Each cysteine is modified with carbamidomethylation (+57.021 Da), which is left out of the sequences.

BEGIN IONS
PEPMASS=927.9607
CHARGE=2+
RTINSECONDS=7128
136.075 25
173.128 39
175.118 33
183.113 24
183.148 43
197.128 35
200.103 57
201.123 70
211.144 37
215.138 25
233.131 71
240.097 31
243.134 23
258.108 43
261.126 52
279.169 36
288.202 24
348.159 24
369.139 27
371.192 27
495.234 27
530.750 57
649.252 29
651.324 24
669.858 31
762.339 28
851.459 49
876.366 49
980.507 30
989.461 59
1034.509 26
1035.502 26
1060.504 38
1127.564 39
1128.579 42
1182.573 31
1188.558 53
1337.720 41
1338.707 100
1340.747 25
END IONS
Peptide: M(ox)ISEGDIGGIAQITSSLF
Match confidence: high, 99%
Mods: oxidation on M1
Theoretical neutral mass: 1853.9081 Da
Error: -0.7 ppm
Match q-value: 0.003
From protein: Dual specificity protein phosphatase 14 (DUSP14, O95147)
Protein positions: 18-35
Measured neutral mass: 1853.907 Da
Marked peaks: y2 = 279.169, b2 = 261.126, b3 = 348.159, b6 = 649.252, b7 = 762.339, b9 = 876.366, b10 = 989.461, b11 = 1060.504, b12 = 1188.558, b2-CH4SO = 197.128, a2 = 233.131

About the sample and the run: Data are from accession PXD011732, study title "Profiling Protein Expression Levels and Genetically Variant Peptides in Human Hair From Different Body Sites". Origin (species): Homo sapiens. The peptides result from digestion with trypsin. Precursors were fragmented using HCD; instrument: Q Exactive.